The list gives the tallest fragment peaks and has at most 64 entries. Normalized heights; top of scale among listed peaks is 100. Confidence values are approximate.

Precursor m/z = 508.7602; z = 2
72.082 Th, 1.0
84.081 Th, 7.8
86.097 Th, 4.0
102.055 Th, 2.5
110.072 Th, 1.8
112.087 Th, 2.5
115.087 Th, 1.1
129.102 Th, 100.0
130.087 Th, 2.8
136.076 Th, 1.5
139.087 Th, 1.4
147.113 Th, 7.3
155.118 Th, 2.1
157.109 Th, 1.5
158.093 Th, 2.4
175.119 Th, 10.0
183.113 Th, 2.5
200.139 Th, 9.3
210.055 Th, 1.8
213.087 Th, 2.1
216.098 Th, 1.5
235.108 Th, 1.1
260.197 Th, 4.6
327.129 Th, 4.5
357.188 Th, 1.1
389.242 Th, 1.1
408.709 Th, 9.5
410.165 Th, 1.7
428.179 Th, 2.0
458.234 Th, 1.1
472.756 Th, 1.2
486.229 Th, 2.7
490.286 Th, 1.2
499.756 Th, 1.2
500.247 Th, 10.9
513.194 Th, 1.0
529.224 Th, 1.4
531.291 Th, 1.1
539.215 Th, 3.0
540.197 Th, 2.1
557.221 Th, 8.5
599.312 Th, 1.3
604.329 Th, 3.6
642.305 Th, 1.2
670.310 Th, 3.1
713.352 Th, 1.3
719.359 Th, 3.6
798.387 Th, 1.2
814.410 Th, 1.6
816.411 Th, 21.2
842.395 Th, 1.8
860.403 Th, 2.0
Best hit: RAEELNER - 0.99
Formula: C40H69N15O16; Calculated mass: 1015.5047 Da; Precursor error: +1.2 ppm; Cleavages seen: 6 of 7; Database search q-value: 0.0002; Source protein: GOLD domain-containing protein (tmed-3, O44738)
Ions assigned:
| m/z | ion |
|---|---|
| 175.119 | y1 |
| 531.291 | y4 |
| 860.403 | y7 |
| 357.188 | b3 |
| 486.229 | b4 |
| 599.312 | b5 |
| 713.352 | b6 |
| 842.395 | b7 |
| 157.109 | y1-H2O |
| 158.093 | y1-NH3 |
| 235.108 | b4-NH3^2 |
| 458.234 | a4 |
| 499.756 | prec-H2O^2 |
| 500.247 | prec-NH3^2 |
| 86.097 | imm(L/I) |
| 102.055 | imm(E) |
| 112.087 | imm(R-NH3) |

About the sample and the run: The study's record names Caenorhabditis elegans and Homo sapiens. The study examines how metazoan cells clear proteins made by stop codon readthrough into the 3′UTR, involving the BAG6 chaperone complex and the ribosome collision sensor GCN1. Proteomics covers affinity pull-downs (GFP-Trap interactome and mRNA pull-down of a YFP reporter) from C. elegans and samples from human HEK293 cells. Enzyme: trypsin. Instrument used: Q Exactive HF. Fragmentation used: HCD.